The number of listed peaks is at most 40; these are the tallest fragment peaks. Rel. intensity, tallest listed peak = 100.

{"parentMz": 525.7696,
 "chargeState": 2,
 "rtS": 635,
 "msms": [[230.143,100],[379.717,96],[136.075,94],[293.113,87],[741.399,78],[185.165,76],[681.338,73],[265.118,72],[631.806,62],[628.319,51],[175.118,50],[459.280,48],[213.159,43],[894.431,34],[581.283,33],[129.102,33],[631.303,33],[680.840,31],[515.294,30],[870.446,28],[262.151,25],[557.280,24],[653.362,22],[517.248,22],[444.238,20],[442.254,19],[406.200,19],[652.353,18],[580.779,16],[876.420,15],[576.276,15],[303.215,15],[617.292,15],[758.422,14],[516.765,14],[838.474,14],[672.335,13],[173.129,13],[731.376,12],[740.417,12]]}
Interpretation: YELADQRR
ID confidence: high
Modified residues: none
Mass error: -0.7 ppm
Intensity explained: 50%
Organism: Akkermansia muciniphila
Neutral mass: 1049.525 Da
Peak annotations: 136.075 (Y immonium), 175.118 (y1), 265.118 (a2), 293.113 (b2), 379.717 (y6^2+), 406.200 (b3), 442.254 (y3-NH3), 444.238 (y7^2+), 459.280 (y3), 516.765 (p-H2O^2+), 557.280 (y4-NH3), 628.319 (y5-NH3), 740.417 (y6-H2O), 741.399 (y6-NH3), 758.422 (y6), 870.446 (y7-NH3), 876.420 (b7)

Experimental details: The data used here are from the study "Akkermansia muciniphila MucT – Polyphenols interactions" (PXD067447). The sample analysed here came from Akkermansia muciniphila ATCC BAA-835. Experimental condition: strain: MucT (ATCC BAA-835); material: cells; medium: basal medium; treatment: vehicle control; time: 21 h. The protein sample was treated with trypsin for digestion. MS/MS on Orbitrap Exploris 480, fragmentation by HCD.